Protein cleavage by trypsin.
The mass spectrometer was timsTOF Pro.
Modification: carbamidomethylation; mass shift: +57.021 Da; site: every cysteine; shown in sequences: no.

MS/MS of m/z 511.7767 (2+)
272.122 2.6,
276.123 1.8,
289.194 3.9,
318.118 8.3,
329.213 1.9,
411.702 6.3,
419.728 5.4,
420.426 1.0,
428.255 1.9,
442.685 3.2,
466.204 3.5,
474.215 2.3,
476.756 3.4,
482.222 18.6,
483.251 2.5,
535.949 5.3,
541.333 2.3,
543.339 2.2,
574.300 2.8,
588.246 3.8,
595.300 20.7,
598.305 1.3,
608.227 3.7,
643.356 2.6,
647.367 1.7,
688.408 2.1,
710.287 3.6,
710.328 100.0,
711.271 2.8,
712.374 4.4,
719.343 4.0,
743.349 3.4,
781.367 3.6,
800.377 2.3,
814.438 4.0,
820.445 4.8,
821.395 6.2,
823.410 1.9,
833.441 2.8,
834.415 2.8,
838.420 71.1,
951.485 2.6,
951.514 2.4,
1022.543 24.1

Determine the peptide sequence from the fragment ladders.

Precursor: m/z 511.7767; charge: 2+; neutral mass: 1021.539 Da.

y ladder (C-terminus first), start = water + proton (19.018):
y(n) 482.222: +463.204 = an unassigned stretch
y(n) 595.300: +113.078 = L/I
y(n) 710.328: +115.028 = D
y(n) 838.420: +128.092 = K
y(n) 951.514: +113.094 = L/I
The whole peptide (MH+) lies 71.03 above the last y ion, matching A

b ladder, starting at 1.007 for a proton, read from the N-terminus:
b(n) 428.255: +427.248 = an unassigned stretch
b(n) 541.333: +113.078 = L/I
b(n) 688.408: +147.075 = F
Difference between MH+ less water and the last b ion: 316.13 = possibly C(+57.02) + R

The steps fix ALKDLF[gap 316.13], where a mass stands for residues that they leave open. Each L may be isoleucine.

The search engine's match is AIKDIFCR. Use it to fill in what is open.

316.13 Da is C[Carbamidomethyl]R, whose residues add up to 316.132.
Total: 1021.538 Da calculated, 1021.539 Da from the precursor.

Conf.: 99%
Matched peaks: 482.222 y3, 595.300 y4, 710.328 y5, 838.420 y6, 951.514 y7, 428.255 b4, 541.333 b5, 688.408 b6, 318.118 y2-NH3, 821.395 y6-NH3, 1022.543 p